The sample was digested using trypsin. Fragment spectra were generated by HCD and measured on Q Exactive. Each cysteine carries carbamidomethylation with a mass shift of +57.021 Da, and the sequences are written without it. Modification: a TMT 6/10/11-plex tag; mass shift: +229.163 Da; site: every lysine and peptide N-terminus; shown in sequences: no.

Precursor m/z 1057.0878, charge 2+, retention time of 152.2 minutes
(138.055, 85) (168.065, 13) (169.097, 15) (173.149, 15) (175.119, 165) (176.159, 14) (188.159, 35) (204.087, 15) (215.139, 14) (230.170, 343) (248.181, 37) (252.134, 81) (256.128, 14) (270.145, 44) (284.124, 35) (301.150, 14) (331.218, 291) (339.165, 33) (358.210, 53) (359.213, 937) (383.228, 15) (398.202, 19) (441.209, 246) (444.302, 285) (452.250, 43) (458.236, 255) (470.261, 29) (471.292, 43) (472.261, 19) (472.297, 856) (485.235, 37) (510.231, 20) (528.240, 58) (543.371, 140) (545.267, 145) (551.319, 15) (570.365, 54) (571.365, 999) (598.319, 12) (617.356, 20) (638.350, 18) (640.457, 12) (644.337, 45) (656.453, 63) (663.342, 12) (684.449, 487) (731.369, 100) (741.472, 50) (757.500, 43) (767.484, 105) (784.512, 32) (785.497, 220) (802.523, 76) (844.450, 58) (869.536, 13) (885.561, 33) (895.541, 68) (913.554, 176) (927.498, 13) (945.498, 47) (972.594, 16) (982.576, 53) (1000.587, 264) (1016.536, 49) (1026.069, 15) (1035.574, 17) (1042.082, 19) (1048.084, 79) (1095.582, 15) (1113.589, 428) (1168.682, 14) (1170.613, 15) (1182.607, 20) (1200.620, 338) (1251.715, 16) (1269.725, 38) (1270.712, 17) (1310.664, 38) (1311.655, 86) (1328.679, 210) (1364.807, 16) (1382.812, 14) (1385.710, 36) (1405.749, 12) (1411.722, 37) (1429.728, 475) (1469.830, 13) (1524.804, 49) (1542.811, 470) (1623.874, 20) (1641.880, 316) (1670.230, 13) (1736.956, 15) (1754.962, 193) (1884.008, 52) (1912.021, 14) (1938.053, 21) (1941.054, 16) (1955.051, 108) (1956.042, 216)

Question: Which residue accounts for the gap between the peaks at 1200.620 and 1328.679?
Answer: The two peaks differ by 128.059; this matches glutamine (Q), residue mass 128.059.

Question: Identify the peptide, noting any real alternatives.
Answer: EIVLTQSPGTLSLSPGER (99%)

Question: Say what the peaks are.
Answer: 175.119 is y1, 215.139 is LT internal, 230.170 is cleaved tag, 256.128 is PGT internal, 284.124 is PGE internal, 331.218 is a1, 359.213 is b1, 441.209 is y4-NH3, 444.302 is a2, 458.236 is y4, 472.297 is b2, 528.240 is y5-NH3, 543.371 is a3, 545.267 is y5, 571.365 is b3, 656.453 is a4, 684.449 is b4, 757.500 is a5, 767.484 is b5-H2O, 785.497 is b5, 885.561 is a6, 895.541 is b6-H2O, 913.554 is b6, 972.594 is a7, 982.576 is b7-H2O, 1000.587 is b7, 1016.536 is y10, 1048.084 is p-H2O^2, 1095.582 is y11-H2O, 1113.589 is y11, 1182.607 is y12-H2O, 1200.620 is y12, 1310.664 is y13-H2O, 1311.655 is y13-NH3, 1328.679 is y13, 1411.722 is y14-H2O, 1429.728 is y14, 1524.804 is y15-H2O, 1542.811 is y15, 1623.874 is y16-H2O, 1641.880 is y16, 1736.956 is y17-H2O, 1754.962 is y17

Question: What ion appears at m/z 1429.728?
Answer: Peak at m/z 1429.728, assigned y14: the last 14 residues (TQSPGTLSLSPGER), charge 1+.